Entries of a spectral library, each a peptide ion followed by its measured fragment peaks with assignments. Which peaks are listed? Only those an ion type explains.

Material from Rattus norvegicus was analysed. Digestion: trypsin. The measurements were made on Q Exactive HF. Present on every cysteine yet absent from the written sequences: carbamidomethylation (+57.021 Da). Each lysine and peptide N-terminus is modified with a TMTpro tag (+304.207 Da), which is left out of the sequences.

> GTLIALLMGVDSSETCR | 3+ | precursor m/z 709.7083
1. 157.133:10 (int. IA-CO)
2. 175.119:36 (y1)
3. 185.128:12 (int. IA)
4. 189.069:16 (int. MG)
5. 217.137:18 (int. LM-CO)
6. 245.132:11 (int. LM)
7. 302.153:16 (int. LMG)
8. 318.123:22 (y2-NH3)
9. 335.149:18 (y2)
10. 419.170:17 (y3-NH3)
11. 436.197:50 (y3)
12. 463.283:35 (b2)
13. 548.372:16 (a3)
14. 558.356:14 (b3-H2O)
15. 565.239:27 (y4)
16. 576.367:305 (b3)
17. 652.271:58 (y5)
18. 661.456:19 (a4)
19. 689.451:441 (b4)
20. 721.293:12 (y6-H2O)
21. 732.493:18 (a5)
22. 739.303:231 (y6)
23. 760.488:1000 (b5)
24. 836.319:15 (y7-H2O)
25. 837.307:14 (y7-NH3)
26. 845.577:24 (a6)
27. 854.330:242 (y7)
28. 873.572:421 (b6)
29. 953.398:101 (y8)
30. 986.656:76 (b7)
31. 992.404:41 (y9-H2O)
32. 1010.419:466 (y9)
33. 1123.445:27 (y10-H2O)
34. 1141.460:281 (y10)
35. 1254.544:73 (y11)
36. 1367.627:14 (y12)
Probability: 99%

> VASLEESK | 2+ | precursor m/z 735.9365
1. 305.214:114 (cleaved tag)
2. 376.288:86 (a1)
3. 404.283:220 (b1)
4. 451.320:93 (y1)
5. 475.320:100 (b2)
6. 538.352:96 (y2)
7. 544.342:15 (b3-H2O)
8. 562.352:91 (b3)
9. 647.441:21 (a4)
10. 649.383:13 (y3-H2O)
11. 657.425:24 (b4-H2O)
12. 667.394:90 (y3)
13. 675.436:71 (b4)
14. 726.933:32 (prec-H2O++)
15. 776.484:12 (a5)
16. 778.432:12 (y4-H2O)
17. 796.436:93 (y4)
18. 804.478:125 (b5)
19. 905.527:21 (a6)
20. 909.521:58 (y5)
21. 933.521:121 (b6)
22. 996.553:104 (y6)
23. 1020.552:59 (b7)
24. 1049.586:12 (y7-H2O)
25. 1067.590:191 (y7)
26. 1470.865:1000 (prec)
Probability: 99%